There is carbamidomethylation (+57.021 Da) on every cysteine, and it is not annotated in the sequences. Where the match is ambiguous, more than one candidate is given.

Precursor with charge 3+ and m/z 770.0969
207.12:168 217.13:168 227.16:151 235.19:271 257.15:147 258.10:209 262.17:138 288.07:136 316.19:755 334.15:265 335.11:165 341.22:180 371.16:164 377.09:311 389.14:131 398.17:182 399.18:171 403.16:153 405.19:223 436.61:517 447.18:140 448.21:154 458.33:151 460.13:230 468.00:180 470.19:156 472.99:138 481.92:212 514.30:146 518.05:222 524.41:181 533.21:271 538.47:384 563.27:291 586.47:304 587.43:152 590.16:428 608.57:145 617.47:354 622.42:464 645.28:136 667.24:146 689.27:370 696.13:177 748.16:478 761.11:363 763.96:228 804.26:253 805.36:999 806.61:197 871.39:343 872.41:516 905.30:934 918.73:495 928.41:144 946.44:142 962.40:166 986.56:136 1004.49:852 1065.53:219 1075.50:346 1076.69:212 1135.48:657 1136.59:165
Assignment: IINIHHSFLPAFIGANPYKR 99%
Modifications: none; Chemical formula: C110H166N30O25; Mass error: +2.1 ppm; Share of listed intensity explained: 27%; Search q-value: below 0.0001; Protein match: Formyltetrahydrofolate deformylase (purU, O34990); Position in protein: 204-223; Order not fixed by the main ion series: H5-F8, P10-A11, G14-N16, P17-R20
Ion assignments:
ion	m/z
b2	227.16
b3	341.22
y7++	403.16
y3-H2O	448.21
b8++	481.92
y9++	533.21
b9++	538.47
y4	563.27
y11++	617.47
b11++	622.42
b12++	696.13
y7	805.36
y16++	928.41
b8	962.40
y9	1065.53
b9	1075.50
b9 isotope	1076.69

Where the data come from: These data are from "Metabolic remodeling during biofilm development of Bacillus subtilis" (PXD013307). The sample was obtained from Bacillus subtilis subsp. subtilis NCIB 3610 = ATCC 6051 = DSM 10. The sample: strain: NCIB 3610; material: pellicle biofilm cells; time: 28 h. Digestion protease: trypsin. Precursor fragmentation: HCD. Fragment tolerance: 0.5 m/z.